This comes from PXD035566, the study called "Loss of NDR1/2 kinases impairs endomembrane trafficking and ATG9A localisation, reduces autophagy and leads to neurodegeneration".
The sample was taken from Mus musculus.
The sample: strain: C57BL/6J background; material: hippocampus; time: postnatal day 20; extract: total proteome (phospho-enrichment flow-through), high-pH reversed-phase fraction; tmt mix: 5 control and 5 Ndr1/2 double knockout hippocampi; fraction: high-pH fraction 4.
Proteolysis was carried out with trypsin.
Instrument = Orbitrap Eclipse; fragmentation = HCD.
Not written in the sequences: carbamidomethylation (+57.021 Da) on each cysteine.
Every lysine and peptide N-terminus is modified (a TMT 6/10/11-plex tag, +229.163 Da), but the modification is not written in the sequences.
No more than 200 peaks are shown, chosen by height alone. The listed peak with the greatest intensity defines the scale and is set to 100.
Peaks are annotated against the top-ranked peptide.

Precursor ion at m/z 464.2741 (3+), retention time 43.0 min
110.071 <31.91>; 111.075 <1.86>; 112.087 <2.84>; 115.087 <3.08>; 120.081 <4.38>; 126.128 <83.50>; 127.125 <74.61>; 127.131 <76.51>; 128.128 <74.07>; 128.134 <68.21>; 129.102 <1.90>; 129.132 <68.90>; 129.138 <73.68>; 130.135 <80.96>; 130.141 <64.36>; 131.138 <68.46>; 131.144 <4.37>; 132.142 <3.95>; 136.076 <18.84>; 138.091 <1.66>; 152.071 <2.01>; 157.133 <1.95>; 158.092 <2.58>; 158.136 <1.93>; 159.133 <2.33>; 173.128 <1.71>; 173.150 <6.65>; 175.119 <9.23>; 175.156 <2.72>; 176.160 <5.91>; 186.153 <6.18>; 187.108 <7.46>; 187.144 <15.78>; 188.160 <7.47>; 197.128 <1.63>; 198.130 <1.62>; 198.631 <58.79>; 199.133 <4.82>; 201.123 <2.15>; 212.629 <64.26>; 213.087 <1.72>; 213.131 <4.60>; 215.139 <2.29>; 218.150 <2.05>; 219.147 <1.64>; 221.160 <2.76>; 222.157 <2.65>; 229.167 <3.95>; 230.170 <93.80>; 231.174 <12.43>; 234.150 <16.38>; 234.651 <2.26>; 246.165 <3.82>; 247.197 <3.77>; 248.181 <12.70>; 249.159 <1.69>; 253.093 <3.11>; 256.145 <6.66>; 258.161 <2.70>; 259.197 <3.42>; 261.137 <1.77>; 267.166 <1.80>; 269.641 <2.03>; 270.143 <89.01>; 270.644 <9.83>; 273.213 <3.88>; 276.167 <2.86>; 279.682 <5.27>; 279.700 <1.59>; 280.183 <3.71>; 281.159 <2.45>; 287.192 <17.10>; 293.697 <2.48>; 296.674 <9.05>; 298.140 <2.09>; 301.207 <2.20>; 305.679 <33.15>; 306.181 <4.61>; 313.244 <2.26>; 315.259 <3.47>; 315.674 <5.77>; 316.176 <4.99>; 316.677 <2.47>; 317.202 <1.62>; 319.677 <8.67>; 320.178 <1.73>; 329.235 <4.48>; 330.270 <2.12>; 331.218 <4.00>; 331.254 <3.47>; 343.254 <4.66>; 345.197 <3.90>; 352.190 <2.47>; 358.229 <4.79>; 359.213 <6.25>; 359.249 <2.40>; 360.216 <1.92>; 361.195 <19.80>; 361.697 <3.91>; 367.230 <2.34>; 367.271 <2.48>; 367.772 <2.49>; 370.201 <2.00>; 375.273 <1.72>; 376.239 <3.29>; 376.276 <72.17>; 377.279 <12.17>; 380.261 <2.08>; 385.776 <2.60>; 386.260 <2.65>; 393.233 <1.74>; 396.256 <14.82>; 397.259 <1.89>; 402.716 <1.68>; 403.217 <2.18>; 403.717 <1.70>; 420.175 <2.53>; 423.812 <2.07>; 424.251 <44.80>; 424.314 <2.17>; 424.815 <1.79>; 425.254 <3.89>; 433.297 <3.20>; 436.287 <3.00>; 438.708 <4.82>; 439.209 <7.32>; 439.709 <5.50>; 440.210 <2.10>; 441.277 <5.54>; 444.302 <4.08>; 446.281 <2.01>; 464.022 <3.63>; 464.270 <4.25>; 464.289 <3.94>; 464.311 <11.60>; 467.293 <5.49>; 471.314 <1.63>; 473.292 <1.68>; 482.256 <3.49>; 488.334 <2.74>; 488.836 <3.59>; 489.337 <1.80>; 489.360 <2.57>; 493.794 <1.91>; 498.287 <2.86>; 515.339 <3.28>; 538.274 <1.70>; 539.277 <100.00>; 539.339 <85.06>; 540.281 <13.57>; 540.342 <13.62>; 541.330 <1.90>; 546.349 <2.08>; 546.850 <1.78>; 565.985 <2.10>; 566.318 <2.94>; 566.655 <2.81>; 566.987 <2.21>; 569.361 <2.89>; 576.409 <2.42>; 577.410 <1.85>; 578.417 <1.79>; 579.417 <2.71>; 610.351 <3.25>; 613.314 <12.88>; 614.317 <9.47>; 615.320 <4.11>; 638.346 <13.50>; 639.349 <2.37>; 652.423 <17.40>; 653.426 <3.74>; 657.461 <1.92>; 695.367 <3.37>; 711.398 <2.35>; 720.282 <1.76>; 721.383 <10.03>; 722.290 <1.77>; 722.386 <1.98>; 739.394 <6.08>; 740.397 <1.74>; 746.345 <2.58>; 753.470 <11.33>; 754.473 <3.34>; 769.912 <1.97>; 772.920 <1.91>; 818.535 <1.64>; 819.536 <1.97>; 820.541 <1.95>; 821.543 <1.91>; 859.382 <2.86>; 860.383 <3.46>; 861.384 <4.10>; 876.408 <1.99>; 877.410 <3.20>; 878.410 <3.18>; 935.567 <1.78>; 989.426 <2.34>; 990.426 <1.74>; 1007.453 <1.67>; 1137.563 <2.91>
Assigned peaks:
m/z 376.276: y1 +K
m/z 539.339: y2 +Y
m/z 652.423: y3 +I
m/z 753.470: y4 +T
m/z 287.192: b1 +G
m/z 424.251: b2 +H
m/z 212.629: b2²⁺
m/z 539.277: b3 +D
m/z 270.143: b3²⁺
m/z 638.346: b4 +V
m/z 319.677: b4²⁺
m/z 739.394: b5 +T
m/z 370.201: b5²⁺
m/z 359.249: y1-NH3
m/z 261.137: b3-H2O²⁺
m/z 721.383: b5-H2O
m/z 361.195: b5-H2O²⁺
m/z 259.197: a1
m/z 396.256: a2
m/z 610.351: a4
m/z 711.398: a5
m/z 173.128: int VT-CO
m/z 187.144: int TI-CO
m/z 197.128: int TI-H2O
m/z 201.123: int VT
m/z 215.139: int TI
m/z 253.093: int HD
m/z 110.071: imm. H
m/z 136.076: imm. Y
m/z 230.170: intact tag
m/z 126.128: reporter
m/z 127.125: reporter
m/z 127.131: reporter
m/z 128.128: reporter
m/z 128.134: reporter
m/z 129.132: reporter
m/z 129.138: reporter
m/z 130.135: reporter
m/z 130.141: reporter
m/z 131.138: reporter
m/z 131.144: reporter
m/z 111.075: imm. H 13C
m/z 132.142: reporter 13C
m/z 213.131: b2²⁺ 13C
m/z 231.174: intact tag 13C
m/z 270.644: b3²⁺ 13C
m/z 320.178: b4²⁺ 13C
m/z 361.697: b5-H2O²⁺ 13C
m/z 377.279: y1 13C
m/z 397.259: a2 13C
m/z 425.254: b2 13C
m/z 540.281: b3 13C
m/z 540.342: y2 13C
m/z 639.349: b4 13C
m/z 653.426: y3 13C
m/z 722.386: b5-H2O 13C
m/z 740.397: b5 13C
m/z 754.473: y4 13C
Candidate: GHDVTIYK
Match confidence: high
Not ruled out: -
Molecular formula: C58[13C]8H105N13[15N]2O17 | Calculated monoisotopic mass: 1389.8022 Da | Matched intensity: 74% | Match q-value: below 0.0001 | Protein match: V-type immunoglobulin domain-containing suppressor of T-cell activation (Vsir, Q9D659) | Species: Mus musculus | Neutral mass: 1389.800 Da | Order not fixed by the main ion series: none